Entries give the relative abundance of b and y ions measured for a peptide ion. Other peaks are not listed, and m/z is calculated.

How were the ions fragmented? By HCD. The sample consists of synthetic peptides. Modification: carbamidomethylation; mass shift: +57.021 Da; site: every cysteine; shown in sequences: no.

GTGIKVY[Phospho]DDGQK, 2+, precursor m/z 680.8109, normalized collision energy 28
147.113	52	y1
159.076	4	b2
216.098	8	b3
275.171	5	y2
329.182	32	b4
332.193	100	y3
447.220	67	y4
457.277	8	b5
515.218	3	b9^2
516.724	94	y8^2
556.345	29	b6
562.247	10	y5
573.266	19	y9^2
601.776	67	y10^2
652.300	15	y11^2
799.375	10	b7
805.276	56	y6
904.345	79	y7
914.402	56	b8
1029.429	81	b9
1032.440	87	y8
1086.450	21	b10
1202.545	8	y10
1214.509	46	b11

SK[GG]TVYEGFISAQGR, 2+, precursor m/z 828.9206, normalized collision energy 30
175.119	3	y1
232.140	7	y2
330.177	30	b2
360.199	6	y3
431.225	30	b3
518.268	28	y5
530.293	12	b4
631.352	19	y6
693.357	7	b5
778.421	11	y7
785.405	3	y13^2
822.399	5	b6
835.442	65	y8
879.421	2	b7
964.485	60	y9
1026.489	3	b8
1127.548	100	y10
1139.573	3	b9
1226.616	45	y11
1327.664	68	y12

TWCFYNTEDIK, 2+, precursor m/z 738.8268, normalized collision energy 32
147.113	13	y1
260.197	23	y2
288.134	83	b2
375.224	12	y3
448.165	16	b3
504.266	10	y4
595.263	4	y9^2
605.314	19	y5
719.357	29	y6
882.420	50	y7
1029.489	51	y8
1189.519	100	y9

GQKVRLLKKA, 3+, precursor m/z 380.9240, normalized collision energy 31
186.087	33	b2
218.150	38	y2
285.180	6	b5^2
346.245	9	y3
364.761	12	y6^2
413.251	3	b4
414.295	32	y7^2
462.311	8	b8^2
478.342	100	y8^2
526.359	5	b9^2
728.514	3	y6
795.520	7	b7
923.615	8	b8